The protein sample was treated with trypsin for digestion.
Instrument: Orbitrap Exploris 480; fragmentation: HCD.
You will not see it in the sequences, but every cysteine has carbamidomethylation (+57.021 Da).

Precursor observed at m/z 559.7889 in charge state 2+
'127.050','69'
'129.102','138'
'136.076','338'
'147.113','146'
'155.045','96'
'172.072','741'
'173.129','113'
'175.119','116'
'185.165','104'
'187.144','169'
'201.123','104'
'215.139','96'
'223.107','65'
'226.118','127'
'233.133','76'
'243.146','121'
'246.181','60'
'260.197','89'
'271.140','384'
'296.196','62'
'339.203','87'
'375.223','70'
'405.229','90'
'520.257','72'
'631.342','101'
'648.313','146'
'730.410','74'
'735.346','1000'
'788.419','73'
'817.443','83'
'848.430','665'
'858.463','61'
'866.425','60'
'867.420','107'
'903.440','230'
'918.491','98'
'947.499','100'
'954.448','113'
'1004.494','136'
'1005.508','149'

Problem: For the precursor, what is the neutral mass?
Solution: Subtract 1.00728 from the m/z and multiply the result by 2: 1117.563 Da.

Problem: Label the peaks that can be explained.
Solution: [(155.045, "b2-NH3"), (172.072, "b2"), (173.129, "int. LS-CO"), (175.119, "y1"), (201.123, "int. LS"), (243.146, "a3"), (271.140, "b3"), (405.229, "y3"), (520.257, "y4"), (648.313, "y5"), (735.346, "y6"), (848.430, "y7"), (947.499, "y8")]

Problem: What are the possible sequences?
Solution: GNVLSQDMVR, probability 0.90
Probably mixed in: LTDDNAIDIK (2+, m/z 559.29): y1 147.113, b2 215.139, y2 260.197, y3 375.223, y7 788.419, y8 903.440, y9 1004.494